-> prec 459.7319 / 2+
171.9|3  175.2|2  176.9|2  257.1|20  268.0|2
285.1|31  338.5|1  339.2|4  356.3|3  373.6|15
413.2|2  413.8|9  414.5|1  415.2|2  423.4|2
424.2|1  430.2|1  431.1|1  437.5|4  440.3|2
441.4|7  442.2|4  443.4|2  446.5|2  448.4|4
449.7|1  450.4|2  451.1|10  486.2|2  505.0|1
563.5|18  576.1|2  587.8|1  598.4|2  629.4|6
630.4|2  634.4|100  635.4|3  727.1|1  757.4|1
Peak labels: 448.4 y3, 563.5 y4, 634.4 y5, 285.1 b2, 356.3 b3, 339.2 b3-NH3, 257.1 a2, 451.1 precursor-H2O(2+), 635.4 y5 iso1
Peptide call: (+57.02)-NLADC(+57.02)LR - likely, 75%
Precursor neutral mass: 917.449 Da

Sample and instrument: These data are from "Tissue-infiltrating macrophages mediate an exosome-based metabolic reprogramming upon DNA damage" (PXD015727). Derived from Mus musculus. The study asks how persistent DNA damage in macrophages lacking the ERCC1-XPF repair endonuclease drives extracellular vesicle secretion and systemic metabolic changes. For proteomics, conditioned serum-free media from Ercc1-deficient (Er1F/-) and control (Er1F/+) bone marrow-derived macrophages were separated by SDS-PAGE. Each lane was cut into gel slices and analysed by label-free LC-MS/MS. The sample: run type: fraction series; material: bone marrow-derived macrophage conditioned medium; medium: serum-free medium; time: 24 hours culture; extract: SDS-PAGE gel slices, in-gel trypsin digest. enzyme=trypsin. Instrument of acquisition: LTQ Orbitrap. MS2 resolution: low (0.5 m/z tolerance).